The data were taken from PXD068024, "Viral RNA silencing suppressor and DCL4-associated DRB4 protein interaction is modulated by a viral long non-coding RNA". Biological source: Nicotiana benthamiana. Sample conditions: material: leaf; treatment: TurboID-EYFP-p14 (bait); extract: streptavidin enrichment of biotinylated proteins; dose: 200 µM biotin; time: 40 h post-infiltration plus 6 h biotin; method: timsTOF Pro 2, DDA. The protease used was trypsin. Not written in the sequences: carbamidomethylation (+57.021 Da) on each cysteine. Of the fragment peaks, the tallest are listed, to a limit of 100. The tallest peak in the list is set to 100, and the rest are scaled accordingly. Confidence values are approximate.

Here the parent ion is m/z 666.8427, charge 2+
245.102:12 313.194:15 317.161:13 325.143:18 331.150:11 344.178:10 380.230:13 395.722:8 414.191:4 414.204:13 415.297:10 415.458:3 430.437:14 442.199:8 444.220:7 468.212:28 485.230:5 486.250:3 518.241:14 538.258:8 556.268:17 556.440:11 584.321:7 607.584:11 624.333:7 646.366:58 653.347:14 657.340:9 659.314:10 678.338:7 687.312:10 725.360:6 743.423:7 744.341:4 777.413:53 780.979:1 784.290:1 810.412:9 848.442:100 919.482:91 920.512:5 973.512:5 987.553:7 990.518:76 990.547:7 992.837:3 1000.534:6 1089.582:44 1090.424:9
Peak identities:
414.204,b_4
468.212,b_5-NH3
485.230,b_5
538.258,b_6-H2O
556.268,b_6
646.366,y_6
659.314,a_7
687.312,b_7
744.341,b_8
777.413,y_7
848.442,y_8
919.482,y_9
990.518,y_10
1089.582,y_11
Match: DQVAAAMGIFGPR
Estimated confidence: 0.99
Runners-up: none
Precursor mass error: +3.9 ppm
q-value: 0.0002
Order not fixed by the main ion series: D1-Q2, I9-R13